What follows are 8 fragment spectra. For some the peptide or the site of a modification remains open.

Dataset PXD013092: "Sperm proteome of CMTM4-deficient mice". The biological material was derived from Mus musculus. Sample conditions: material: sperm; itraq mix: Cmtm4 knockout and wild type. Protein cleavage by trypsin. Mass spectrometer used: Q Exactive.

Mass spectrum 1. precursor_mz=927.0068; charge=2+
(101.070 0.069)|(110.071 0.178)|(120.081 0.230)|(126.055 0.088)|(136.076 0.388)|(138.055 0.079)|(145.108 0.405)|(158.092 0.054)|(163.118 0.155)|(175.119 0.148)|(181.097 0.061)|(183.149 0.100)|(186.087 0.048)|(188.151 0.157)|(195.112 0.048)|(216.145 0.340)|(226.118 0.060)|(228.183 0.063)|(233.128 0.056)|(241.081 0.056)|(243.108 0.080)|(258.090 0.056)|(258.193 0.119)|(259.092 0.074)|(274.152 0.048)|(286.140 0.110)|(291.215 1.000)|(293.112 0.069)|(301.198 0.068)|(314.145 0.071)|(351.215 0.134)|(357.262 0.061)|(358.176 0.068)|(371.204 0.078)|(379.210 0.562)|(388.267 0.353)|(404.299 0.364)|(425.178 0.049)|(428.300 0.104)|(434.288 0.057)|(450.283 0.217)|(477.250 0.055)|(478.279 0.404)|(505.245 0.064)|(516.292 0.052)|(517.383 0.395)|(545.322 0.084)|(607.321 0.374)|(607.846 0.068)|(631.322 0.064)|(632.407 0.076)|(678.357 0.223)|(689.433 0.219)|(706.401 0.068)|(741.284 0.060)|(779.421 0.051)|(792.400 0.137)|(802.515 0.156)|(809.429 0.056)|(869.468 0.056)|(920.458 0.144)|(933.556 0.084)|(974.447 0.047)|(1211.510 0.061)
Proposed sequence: [iTRAQ4plex]-AYVEANQMLGDLIK[iTRAQ4plex]
Match confidence: 99%
Other candidates: none found
Modified residues: an iTRAQ 4-plex tag on the N-terminus and an iTRAQ 4-plex tag on K14
Molecular formula: C77[13C]6H137N19[15N]2O24S
Calculated monoisotopic mass: 1852.0008 Da
Cleavages seen: 13 of 13
Fragment ions: Imm-Q 101.070, Imm-Y 136.076, whole tag 145.108, int(AN-CO) 158.092, int(AN) 186.087, a1 188.151, b1 216.145, int(NQ) 243.108, int(LGD) 286.140, y1 291.215, int(ANQ) 314.145, a2 351.215, b2 379.210, y2 404.299, a3 450.283, b3 478.279, y3 517.383, b4 607.321, y4 632.407, b5 678.357, y5 689.433, b6 792.400, y6 802.515, b7 920.458, y7 933.556

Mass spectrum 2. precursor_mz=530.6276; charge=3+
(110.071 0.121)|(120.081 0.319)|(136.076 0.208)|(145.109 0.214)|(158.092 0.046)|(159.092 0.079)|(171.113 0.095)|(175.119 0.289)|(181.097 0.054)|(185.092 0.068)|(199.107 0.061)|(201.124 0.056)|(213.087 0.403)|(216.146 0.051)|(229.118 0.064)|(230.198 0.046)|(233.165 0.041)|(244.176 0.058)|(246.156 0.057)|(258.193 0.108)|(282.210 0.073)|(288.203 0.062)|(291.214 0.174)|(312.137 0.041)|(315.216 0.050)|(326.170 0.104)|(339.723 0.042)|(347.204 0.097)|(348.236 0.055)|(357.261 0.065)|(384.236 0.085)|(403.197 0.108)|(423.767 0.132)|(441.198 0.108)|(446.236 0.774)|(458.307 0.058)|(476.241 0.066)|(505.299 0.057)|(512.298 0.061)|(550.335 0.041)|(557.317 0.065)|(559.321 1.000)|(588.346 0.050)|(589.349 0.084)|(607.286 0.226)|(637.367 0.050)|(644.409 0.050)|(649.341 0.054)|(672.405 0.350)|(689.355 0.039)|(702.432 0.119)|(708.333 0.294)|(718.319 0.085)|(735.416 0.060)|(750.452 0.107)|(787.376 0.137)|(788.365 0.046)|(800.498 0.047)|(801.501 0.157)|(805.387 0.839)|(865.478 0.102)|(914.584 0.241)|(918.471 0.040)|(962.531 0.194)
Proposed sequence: [iTRAQ4plex]-VSDLIIPTMETAR
Match confidence: 99%
Other candidates: none found
Modified residues: an iTRAQ 4-plex tag on the N-terminus
Molecular formula: C66[13C]3H120N17[15N]O22S
Calculated monoisotopic mass: 1588.8616 Da
Cleavages seen: 11 of 12
Fragment ions: whole tag 145.109, y1-NH3 158.092, int(PT-CO) 171.113, y1 175.119, int(PT-H2O) 181.097, int(PT) 199.107, int(DL-CO) 201.124, int(DL) 229.118, b1 244.176, y2 246.156, y3 347.204, y7 2+ 403.197, b3 446.236, y4 476.241, b4 559.321, y5 607.286, a5 644.409, b5 672.405, y6 708.333, y7-H2O 787.376, y7-NH3 788.365, y7 805.387, y8 918.471

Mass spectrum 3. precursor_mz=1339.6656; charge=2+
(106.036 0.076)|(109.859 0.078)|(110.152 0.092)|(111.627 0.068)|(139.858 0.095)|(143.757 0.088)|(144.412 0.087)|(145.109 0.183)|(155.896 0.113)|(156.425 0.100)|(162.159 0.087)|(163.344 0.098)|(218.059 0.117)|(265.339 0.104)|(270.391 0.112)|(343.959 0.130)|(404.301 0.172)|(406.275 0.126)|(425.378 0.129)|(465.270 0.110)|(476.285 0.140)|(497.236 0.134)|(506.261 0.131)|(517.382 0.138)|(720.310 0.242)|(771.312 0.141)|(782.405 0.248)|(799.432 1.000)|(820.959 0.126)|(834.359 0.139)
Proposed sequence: [iTRAQ4plex]-VNC[Carbamidomethyl]SDNEFTQALTAAIPPESLTR
Match confidence: 60%
Other candidates: none found
Fragment ions: whole tag 145.109, y4 476.285, b5 720.310, y7-NH3 782.405, y7 799.432, b6 834.359

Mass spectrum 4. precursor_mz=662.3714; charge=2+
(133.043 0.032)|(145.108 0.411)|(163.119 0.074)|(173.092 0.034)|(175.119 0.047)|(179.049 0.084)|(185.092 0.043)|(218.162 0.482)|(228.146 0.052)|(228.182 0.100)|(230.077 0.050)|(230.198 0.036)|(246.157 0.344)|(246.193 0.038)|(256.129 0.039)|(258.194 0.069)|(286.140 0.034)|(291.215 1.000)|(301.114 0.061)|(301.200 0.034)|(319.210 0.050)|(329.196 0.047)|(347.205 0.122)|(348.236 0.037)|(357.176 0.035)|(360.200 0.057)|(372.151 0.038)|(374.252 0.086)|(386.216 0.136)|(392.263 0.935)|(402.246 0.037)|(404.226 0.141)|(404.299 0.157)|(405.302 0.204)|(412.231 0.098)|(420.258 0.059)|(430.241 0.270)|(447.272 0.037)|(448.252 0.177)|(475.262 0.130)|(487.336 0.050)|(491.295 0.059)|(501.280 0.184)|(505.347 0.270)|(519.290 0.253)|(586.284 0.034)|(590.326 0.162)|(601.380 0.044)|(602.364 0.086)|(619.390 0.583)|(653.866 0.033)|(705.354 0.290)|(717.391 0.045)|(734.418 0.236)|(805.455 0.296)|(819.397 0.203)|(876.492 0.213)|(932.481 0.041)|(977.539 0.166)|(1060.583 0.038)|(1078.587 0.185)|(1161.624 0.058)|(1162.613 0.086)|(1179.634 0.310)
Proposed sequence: [iTRAQ4plex]-TTTAADNLTK[iTRAQ4plex]
Match confidence: 99%
Other candidates: none found
Modified residues: an iTRAQ 4-plex tag on the N-terminus and an iTRAQ 4-plex tag on K10
Molecular formula: C50[13C]6H98N14[15N]2O20
Calculated monoisotopic mass: 1322.7285 Da
Cleavages seen: 9 of 9
Fragment ions: whole tag 145.108, int(TA) 173.092, a1 218.162, int(DN) 230.077, b1 246.157, y1 291.215, int(ADN) 301.114, a2 319.210, b2-H2O 329.196, b2 347.205, int(AADN) 372.151, y2-H2O 374.252, y2 392.263, a3 420.258, b3-H2O 430.241, b3 448.252, y3-H2O 487.336, a4 491.295, b4-H2O 501.280, y3 505.347, b4 519.290, b5 590.326, y4-H2O 601.380, y4-NH3 602.364, y4 619.390, b6 705.354, y5-NH3 717.391, y5 734.418, y6 805.455, b7 819.397, y7 876.492, b8 932.481, y8 977.539, y9-H2O 1060.583, y9 1078.587

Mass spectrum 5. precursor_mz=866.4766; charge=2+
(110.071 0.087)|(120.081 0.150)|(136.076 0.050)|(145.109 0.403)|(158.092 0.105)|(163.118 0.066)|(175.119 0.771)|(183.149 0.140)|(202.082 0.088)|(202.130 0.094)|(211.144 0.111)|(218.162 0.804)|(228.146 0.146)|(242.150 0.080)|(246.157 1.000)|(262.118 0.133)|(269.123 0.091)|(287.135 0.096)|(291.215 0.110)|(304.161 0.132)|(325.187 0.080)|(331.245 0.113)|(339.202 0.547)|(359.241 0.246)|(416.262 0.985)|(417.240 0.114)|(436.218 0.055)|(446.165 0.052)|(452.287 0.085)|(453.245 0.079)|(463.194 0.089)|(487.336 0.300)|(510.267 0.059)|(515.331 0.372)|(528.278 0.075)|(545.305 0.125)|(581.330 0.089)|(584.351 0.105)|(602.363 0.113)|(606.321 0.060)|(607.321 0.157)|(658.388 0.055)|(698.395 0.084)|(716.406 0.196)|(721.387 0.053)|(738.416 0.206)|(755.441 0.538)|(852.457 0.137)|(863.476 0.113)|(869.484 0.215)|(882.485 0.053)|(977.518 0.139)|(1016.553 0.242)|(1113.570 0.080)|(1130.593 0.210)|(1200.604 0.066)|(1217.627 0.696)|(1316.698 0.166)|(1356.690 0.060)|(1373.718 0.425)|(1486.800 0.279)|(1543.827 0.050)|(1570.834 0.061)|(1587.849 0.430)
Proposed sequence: [iTRAQ4plex]-TIGVSNFNPLQIER
Match confidence: 99%
Other candidates: none found
Modified residues: an iTRAQ 4-plex tag on the N-terminus
Molecular formula: C74[13C]3H126N21[15N]O23
Calculated monoisotopic mass: 1730.9437 Da
Cleavages seen: 12 of 13
Fragment ions: Imm-F 120.081, whole tag 145.109, y1-NH3 158.092, y1 175.119, int(PL-CO) 183.149, int(SN) 202.082, int(PL) 211.144, a1 218.162, int(LQ) 242.150, b1 246.157, int(NF) 262.118, y2-NH3 287.135, y2 304.161, int(NPL) 325.187, a2 331.245, int(PLQ) 339.202, b2 359.241, b3 416.262, int(PLQI) 452.287, int(NPLQ) 453.245, int(SNFN) 463.194, a4 487.336, b4 515.331, y4-NH3 528.278, y4 545.305, int(PLQIE) 581.330, b5-H2O 584.351, b5 602.363, y5 658.388, b6-H2O 698.395, b6 716.406, y6-NH3 738.416, y6 755.441, y7-NH3 852.457, b7 863.476, y7 869.484, b8 977.518, y8 1016.553, y9-NH3 1113.570, y9 1130.593, y10-NH3 1200.604, y10 1217.627, y11 1316.698, y12-NH3 1356.690, y12 1373.718, y13 1486.800

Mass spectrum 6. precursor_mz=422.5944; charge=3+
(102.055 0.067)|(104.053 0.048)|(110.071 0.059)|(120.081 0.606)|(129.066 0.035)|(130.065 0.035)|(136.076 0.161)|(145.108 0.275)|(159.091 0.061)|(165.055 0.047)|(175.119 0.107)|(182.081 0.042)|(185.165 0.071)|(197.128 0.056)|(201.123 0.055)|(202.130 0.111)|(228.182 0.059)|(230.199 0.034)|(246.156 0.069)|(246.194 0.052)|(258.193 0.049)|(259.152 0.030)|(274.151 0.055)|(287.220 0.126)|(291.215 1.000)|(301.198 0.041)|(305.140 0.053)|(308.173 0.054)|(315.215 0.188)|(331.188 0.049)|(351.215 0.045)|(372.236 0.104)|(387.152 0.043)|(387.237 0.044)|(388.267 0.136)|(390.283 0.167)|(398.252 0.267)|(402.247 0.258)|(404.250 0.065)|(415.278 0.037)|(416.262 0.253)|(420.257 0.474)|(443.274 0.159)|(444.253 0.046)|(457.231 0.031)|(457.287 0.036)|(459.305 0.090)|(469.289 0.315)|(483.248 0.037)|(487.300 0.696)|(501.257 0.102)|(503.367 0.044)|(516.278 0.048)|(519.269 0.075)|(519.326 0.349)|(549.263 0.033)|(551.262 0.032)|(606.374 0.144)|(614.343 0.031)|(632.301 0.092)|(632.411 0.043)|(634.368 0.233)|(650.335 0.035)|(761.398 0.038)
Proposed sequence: [iTRAQ4plex]-GITAFIVEK[iTRAQ4plex]
Match confidence: 99%
Other candidates: none found
Modified residues: an iTRAQ 4-plex tag on the N-terminus and an iTRAQ 4-plex tag on K9
Molecular formula: C54[13C]6H100N12[15N]2O15
Calculated monoisotopic mass: 1264.7635 Da
Cleavages seen: 8 of 8
Fragment ions: Imm-E 102.055, Imm-F 120.081, whole tag 145.108, b1 202.130, a2 287.220, y1 291.215, b2 315.215, a3 388.267, b3-H2O 398.252, y2-H2O 402.247, b3 416.262, y2 420.257, a4 459.305, b4-H2O 469.289, b4 487.300, y3 519.326, a5 606.374, y4 632.411, b5 634.368

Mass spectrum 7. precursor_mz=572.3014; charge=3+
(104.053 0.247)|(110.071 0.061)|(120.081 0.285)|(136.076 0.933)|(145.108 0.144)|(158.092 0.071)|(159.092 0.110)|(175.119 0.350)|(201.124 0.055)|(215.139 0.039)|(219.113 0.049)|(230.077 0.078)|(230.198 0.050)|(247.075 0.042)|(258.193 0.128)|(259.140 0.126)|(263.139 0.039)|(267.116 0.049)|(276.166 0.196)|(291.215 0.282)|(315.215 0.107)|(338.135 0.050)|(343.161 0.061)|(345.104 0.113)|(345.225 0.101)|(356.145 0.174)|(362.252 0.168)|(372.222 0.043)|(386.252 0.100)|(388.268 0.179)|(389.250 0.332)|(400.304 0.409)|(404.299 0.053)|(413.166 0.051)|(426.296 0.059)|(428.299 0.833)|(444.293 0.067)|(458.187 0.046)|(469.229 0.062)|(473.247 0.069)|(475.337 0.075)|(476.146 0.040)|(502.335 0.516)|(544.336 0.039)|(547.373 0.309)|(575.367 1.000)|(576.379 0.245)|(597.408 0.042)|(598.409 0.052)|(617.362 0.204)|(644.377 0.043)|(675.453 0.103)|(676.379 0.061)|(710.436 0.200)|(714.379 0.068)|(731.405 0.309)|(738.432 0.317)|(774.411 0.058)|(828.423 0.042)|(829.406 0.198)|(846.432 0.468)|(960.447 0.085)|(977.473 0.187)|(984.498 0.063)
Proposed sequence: [iTRAQ4plex]-IGLFYMDNDLITR
Match confidence: 99%
Other candidates: none found
Modified residues: an iTRAQ 4-plex tag on the N-terminus
Molecular formula: C75[13C]3H123N18[15N]O22S
Calculated monoisotopic mass: 1713.8882 Da
Cleavages seen: 12 of 12
Fragment ions: Imm-M 104.053, Imm-F 120.081, Imm-Y 136.076, whole tag 145.108, y1-NH3 158.092, y1 175.119, int(IT) 215.139, int(DN) 230.077, a1 230.198, int(MD) 247.075, b1 258.193, y2-NH3 259.140, y2 276.166, b2 315.215, int(NDL) 343.161, int(DND) 345.104, y3-NH3 372.222, y3 389.250, a3 400.304, b3 428.299, int(DNDL) 458.187, int(MDND) 476.146, y4 502.335, a4 547.373, b4 575.367, y5 617.362, a5 710.436, y6-NH3 714.379, y6 731.405, b5 738.432, y7-H2O 828.423, y7-NH3 829.406, y7 846.432, y8-NH3 960.447, y8 977.473, b7 984.498

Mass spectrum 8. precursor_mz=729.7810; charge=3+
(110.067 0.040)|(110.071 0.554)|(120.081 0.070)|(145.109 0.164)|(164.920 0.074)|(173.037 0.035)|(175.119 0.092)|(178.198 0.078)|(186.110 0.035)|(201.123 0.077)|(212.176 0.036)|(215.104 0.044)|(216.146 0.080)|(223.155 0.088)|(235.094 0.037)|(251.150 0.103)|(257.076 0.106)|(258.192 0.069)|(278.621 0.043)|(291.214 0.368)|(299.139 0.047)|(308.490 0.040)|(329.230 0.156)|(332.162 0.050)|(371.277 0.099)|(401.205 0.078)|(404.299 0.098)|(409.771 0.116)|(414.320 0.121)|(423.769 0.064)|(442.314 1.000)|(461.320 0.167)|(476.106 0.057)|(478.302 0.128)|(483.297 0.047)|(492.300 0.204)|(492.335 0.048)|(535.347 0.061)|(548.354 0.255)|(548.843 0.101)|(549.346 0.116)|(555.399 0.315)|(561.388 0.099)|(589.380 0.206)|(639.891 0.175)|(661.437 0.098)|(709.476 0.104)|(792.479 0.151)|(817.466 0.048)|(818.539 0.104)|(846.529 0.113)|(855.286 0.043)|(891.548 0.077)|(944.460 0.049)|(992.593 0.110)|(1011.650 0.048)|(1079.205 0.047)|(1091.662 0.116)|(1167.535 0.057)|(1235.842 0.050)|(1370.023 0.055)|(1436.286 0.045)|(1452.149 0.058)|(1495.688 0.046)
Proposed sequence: [iTRAQ4plex]-ALLLPGHHLVTVMLSGIK[iTRAQ4plex]
Match confidence: 99%
Other candidates: none found
Modified residues: an iTRAQ 4-plex tag on the N-terminus and an iTRAQ 4-plex tag on K18
Molecular formula: C96[13C]6H175N25[15N]2O23S
Calculated monoisotopic mass: 2186.3217 Da
Cleavages seen: 16 of 17
Fragment ions: Imm-H 110.071, whole tag 145.109, int(VT) 201.123, b1 216.146, int(HL-CO) 223.155, int(HL) 251.150, y1 291.214, b2 329.230, int(TVM) 332.162, y2 404.299, a3 414.320, b7 2+ 423.769, b3 442.314, y3 461.320, b8-H2O 2+ 483.297, b8 2+ 492.300, y4 548.354, b9 2+ 548.843, b9 2+ isotope 549.346, b4 555.399, b11-H2O 2+ 639.891, y5 661.437, b6 709.476, y6 792.479, a7 818.539, b7 846.529, y7 891.548, y8 992.593, y9 1091.662